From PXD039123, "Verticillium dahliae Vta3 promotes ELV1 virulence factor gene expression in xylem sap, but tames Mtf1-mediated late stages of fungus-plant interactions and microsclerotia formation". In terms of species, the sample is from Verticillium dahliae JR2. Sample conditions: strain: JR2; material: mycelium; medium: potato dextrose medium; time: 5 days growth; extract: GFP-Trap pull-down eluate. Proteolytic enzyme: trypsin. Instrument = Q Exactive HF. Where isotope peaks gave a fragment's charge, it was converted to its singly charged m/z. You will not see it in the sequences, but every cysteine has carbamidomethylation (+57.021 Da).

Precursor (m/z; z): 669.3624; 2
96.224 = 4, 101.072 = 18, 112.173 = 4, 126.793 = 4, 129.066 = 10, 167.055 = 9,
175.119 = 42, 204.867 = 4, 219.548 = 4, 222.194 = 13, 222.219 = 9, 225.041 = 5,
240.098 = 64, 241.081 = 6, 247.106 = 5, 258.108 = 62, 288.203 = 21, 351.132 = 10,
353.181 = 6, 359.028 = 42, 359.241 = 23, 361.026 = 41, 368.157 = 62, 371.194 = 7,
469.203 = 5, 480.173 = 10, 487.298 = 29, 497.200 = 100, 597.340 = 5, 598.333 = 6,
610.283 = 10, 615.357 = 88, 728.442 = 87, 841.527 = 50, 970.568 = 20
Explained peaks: y1 at 175.119; y2 at 288.203; y3 at 359.241; y4 at 487.298; y5 at 615.357; y6 at 728.442; y7 at 841.527; y8 at 970.568; b2 at 240.098; b3 at 368.157; b4 at 497.200; b5 at 610.283; y5-NH3 at 598.333; b3-NH3 at 351.132; b4-NH3 at 480.173; a4 at 469.203; QE internal at 258.108; QEL-H2O internal at 353.181; QEL internal at 371.194; immonium Q at 101.072
Suggested sequence: (pyro)-QQQELIQQALR
Match probability: 99%
Not ruled out: none in contention
PTMs: cyclisation to pyroglutamate on the N-terminus | Chemical formula: C57H96N18O19 | Precursor error: +0.2 ppm | Intensity explained: 81% | Backbone bonds with an ion: 9 of 10 | From protein: 26S proteasome regulatory subunit RPN2 (BJF96_g937, A0A2J8FT30) | Position in protein: 1074-1084 | Order taken from the database: Q1-Q2